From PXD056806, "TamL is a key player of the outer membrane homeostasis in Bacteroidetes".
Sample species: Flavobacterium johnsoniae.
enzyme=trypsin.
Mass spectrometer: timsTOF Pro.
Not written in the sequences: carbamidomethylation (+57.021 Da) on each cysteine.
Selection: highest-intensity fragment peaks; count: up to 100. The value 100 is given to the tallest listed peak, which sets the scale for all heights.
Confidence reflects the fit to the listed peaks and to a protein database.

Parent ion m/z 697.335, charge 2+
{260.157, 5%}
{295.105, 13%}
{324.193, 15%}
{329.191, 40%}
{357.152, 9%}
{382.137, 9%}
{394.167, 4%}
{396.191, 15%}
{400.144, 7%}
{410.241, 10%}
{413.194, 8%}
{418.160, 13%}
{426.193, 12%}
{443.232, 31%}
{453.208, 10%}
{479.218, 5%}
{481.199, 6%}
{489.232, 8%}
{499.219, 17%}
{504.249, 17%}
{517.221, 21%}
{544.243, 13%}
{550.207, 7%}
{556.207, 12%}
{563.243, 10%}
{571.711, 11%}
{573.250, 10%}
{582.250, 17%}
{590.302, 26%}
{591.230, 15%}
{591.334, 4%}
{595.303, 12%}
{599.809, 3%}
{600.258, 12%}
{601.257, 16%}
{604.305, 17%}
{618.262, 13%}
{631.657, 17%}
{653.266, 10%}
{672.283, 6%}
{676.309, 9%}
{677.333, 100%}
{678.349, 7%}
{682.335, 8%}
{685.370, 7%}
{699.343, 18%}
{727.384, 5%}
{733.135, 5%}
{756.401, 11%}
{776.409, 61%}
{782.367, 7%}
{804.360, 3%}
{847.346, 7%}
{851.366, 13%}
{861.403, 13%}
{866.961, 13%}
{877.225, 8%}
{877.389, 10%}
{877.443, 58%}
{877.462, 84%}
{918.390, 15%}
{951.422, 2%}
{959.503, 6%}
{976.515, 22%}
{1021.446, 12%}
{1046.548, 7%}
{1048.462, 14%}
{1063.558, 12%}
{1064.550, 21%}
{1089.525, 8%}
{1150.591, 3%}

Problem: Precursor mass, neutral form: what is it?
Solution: It comes to 1392.655 Da, via (m/z − 1.00728) × 2.

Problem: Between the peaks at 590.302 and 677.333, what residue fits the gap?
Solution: The spacing comes out at 87.031. That corresponds to serine (S), residue mass 87.032.

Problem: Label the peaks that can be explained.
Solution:
* 329.191 = y3
* 443.232 = y4
* 590.302 = y5
* 677.333 = y6
* 776.409 = y7
* 877.462 = y8
* 976.515 = y9
* 1063.558 = y10
* 1150.591 = y11
* 604.305 = y12++
* 418.160 = b5
* 517.221 = b6
* 618.262 = b7
* 804.360 = b9
* 959.503 = y9-NH3
* 595.303 = y12-H2O++
* 400.144 = b5-H2O
* 499.219 = b6-H2O
* 600.258 = b7-H2O
* 699.343 = b8-H2O
* 1048.462 = b11-NH3

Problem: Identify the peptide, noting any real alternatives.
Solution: DAGSSVTVSFNPGR
Estimated probability: 0.99

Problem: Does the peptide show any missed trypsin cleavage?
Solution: Count: 0.

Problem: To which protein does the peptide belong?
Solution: Catalase-peroxidase (katG, A5FD11), residues 574 to 587.

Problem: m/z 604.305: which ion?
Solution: For m/z 604.305, the assignment is y12++: the last 12 residues (GSSVTVSFNPGR), charge 2+.